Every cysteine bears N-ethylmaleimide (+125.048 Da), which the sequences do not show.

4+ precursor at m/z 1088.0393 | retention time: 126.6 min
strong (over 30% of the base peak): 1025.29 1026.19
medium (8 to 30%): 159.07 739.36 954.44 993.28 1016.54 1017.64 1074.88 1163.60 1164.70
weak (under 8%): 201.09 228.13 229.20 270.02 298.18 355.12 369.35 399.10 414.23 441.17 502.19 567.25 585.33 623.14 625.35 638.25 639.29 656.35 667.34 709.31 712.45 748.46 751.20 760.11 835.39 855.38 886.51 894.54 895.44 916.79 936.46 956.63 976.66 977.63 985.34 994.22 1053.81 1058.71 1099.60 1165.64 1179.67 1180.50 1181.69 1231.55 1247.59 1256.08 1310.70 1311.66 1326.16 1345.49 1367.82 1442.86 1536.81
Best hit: unassigned
Precursor neutral mass: 4348.128 Da

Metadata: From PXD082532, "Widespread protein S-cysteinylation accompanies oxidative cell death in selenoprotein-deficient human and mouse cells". Organisms in this study: Homo sapiens and Mus musculus. The sample: extract: in-gel tryptic digest. Proteolysis was carried out with trypsin. Instrument: Orbitrap Fusion Lumos; fragmentation: HCD. Fragment tolerance: 0.5 m/z.